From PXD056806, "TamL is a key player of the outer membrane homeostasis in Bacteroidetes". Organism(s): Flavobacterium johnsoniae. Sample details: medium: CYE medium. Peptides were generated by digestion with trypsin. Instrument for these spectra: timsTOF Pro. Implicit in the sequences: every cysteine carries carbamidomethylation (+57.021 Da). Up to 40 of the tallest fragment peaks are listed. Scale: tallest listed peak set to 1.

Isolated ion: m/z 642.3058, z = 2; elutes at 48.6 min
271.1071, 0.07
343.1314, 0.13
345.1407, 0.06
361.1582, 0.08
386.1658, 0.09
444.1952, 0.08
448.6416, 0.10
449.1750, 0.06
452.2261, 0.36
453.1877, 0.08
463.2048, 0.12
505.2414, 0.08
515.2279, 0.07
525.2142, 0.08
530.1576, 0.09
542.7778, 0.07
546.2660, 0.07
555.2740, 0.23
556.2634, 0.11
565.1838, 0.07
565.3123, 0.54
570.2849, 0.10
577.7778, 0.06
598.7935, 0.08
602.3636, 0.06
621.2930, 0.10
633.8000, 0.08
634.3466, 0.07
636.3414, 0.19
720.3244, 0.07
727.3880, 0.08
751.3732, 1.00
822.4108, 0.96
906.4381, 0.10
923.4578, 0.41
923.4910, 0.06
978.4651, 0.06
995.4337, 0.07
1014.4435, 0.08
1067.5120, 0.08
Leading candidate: SSWTADALYNR
P(correct): 99%
Could also be: none
Modified residues: none
Chemical formula: C56H82N16O19
Calculated monoisotopic mass: 1282.5942 Da
Precursor mass error: +2.2 ppm
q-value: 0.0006
Observed mass: 1282.597 Da
Peptide ends: one end was not made by the enzyme
Peaks accounted for:
- 444.1952: b4-H2O
- 452.2261: y3
- 515.2279: b5-H2O
- 546.2660: y9-H2O^2
- 555.2740: y9^2
- 565.3123: y4
- 598.7935: y10^2
- 633.8000: precursor-NH3^2
- 636.3414: y5
- 751.3732: y6
- 822.4108: y7
- 906.4381: y8-NH3
- 923.4578: y8
- 995.4337: b9